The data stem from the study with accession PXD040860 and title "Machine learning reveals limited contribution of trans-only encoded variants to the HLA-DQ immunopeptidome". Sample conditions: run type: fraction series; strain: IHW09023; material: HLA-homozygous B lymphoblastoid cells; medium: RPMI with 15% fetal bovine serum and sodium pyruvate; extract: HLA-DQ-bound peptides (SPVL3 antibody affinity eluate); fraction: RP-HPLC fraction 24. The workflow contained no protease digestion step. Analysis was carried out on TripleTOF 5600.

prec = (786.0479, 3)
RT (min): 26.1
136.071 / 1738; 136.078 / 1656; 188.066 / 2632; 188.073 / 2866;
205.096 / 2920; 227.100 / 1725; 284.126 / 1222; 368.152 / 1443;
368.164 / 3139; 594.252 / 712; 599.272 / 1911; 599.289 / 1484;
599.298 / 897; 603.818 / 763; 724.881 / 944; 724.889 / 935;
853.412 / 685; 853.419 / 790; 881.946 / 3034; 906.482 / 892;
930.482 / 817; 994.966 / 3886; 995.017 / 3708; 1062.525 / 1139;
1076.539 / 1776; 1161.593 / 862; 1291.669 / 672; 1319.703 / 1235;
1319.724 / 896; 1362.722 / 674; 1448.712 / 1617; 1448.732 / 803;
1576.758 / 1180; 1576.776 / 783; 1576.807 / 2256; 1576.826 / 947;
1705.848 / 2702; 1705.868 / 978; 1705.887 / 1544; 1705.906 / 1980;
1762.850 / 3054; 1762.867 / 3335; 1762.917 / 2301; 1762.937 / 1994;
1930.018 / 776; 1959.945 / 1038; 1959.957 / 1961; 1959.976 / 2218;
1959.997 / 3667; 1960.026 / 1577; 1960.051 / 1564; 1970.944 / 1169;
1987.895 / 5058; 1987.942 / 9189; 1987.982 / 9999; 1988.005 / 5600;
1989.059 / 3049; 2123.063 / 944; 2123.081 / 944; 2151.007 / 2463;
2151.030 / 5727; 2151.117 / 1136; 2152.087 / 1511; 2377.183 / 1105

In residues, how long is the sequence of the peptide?
19 amino acid residues.

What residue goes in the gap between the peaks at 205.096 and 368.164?
Between the peaks lies a gap of 163.068, matching tyrosine (Y), for which the residue mass is 163.063.

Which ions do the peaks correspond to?
205.10 [y1 +W], 368.16 [y2 +Y], 594.25 [y4 +PE], 599.27 [b5], 603.82 [b10++], 1319.70 [b11 +I], 1448.73 [b12 +E], 724.88 [b12++], 1576.78 [b13 +Q], 1705.85 [b14 +E], 853.42 [b14++], 1762.85 [b15 +G], 881.95 [b15++], 930.48 [b16++ +P], 994.97 [b17++ +E], 2152.09 [b18 +Y], 1076.54 [b18++], 227.10 [b4-NH3++], 906.48 [b8-NH3], 1970.94 [b17-H2O], 284.13 [internal-EGP], 136.08 [imm. Y]

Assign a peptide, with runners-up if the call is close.
1. SPREEPRAPWIEQEGPEYW [0.99]

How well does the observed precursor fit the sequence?
A theoretical m/z of 786.0379 puts the error at +12.7 ppm.

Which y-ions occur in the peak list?
y1, y2 and y4.

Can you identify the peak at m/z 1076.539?
m/z 1076.539 corresponds to b18++, i.e. the first 18 residues (SPREEPRAPWIEQEGPEY), charge 2+.

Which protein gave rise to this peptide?
HLA class I histocompatibility antigen, B alpha chain (HLA-B, P01889), residues 66 to 84.